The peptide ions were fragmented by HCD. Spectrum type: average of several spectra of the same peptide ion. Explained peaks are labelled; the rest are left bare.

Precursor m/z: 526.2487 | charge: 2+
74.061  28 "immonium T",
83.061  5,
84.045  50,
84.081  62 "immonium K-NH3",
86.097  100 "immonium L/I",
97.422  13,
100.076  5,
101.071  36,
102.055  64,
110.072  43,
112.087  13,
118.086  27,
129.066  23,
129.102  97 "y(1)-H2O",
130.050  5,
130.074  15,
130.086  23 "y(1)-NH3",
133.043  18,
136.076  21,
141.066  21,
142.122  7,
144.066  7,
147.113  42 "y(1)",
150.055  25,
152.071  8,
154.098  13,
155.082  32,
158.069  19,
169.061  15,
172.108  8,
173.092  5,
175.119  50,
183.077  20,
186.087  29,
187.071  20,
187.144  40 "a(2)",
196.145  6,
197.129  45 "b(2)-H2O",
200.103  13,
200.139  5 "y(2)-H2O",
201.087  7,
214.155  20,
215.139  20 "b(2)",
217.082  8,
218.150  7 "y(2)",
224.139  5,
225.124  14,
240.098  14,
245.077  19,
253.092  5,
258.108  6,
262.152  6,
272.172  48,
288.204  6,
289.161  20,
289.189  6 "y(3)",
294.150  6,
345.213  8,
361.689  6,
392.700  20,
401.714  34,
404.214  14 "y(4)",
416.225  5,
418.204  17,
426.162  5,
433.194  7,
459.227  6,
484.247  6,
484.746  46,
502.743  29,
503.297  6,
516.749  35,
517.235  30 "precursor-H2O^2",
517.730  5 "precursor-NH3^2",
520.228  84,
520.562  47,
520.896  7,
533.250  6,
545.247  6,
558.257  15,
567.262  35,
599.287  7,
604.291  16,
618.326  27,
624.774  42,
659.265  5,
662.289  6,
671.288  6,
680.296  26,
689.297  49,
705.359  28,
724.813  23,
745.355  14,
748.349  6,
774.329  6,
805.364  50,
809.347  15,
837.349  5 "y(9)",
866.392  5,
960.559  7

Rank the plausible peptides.
1. LTGGSAE[Dioxidation]DAAK (confident)

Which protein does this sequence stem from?
2-dehydro-3-deoxygluconokinase (kdgK, P37647), residues 275 to 285.